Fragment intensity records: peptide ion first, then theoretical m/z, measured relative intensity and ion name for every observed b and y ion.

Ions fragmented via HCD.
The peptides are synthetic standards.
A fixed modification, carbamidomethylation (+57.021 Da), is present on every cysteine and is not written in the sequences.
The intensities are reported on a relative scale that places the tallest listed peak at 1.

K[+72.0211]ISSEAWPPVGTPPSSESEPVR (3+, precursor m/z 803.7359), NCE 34
175.119 [0.22] y1+
201.123 [0.04] b3++
314.207 [0.13] b2+
371.240 [0.18] y3+
401.239 [0.09] b3+
437.719 [0.03] b7++
486.245 [0.04] b8++
494.241 [0.23] y9++
500.283 [0.03] y4+
542.767 [0.87] y10++
587.315 [0.11] y5+
688.351 [0.14] b6+
716.357 [0.03] y6+
719.862 [0.04] y14++
760.393 [0.08] b14++
768.389 [0.77] y15++
803.389 [0.03] y7+
874.430 [0.17] b7+
890.421 [0.15] y8+
971.483 [0.06] b8+
987.474 [0.49] y9+
1068.510 [0.03] b20++
1084.527 [1.00] y10+
1185.575 [0.09] y11+
1242.596 [0.34] y12+
1341.664 [0.08] y13+
1438.717 [0.25] y14+
1519.779 [0.03] b14+

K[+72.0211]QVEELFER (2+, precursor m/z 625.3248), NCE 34
175.119 [0.21] y1+
304.162 [0.05] y2+
329.182 [0.37] b2+
428.250 [0.11] b3+
451.230 [0.09] y3+
557.293 [0.01] b4+
564.314 [0.14] y4+
693.357 [0.18] y5+
822.399 [0.44] y6+
921.468 [1.00] y7+
1049.526 [0.27] y8+

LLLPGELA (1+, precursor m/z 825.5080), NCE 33
203.139 [0.03] y2+
227.175 [0.20] b2+
332.182 [0.02] y3+
340.259 [0.03] b3+
389.203 [0.02] y4+
486.256 [1.00] y5+
599.340 [0.16] y6+
623.376 [0.06] b6+
736.460 [0.02] b7+

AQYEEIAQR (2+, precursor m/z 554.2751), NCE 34
175.119 [0.11] y1+
200.103 [0.42] b2+
303.178 [0.04] y2+
363.166 [0.03] b3+
374.215 [0.15] y3+
454.727 [0.01] y7++
487.299 [0.18] y4+
492.209 [0.01] b4+
616.341 [0.28] y5+
734.336 [0.02] b6+
745.384 [0.36] y6+
908.447 [1.00] y7+
1036.506 [0.01] y8+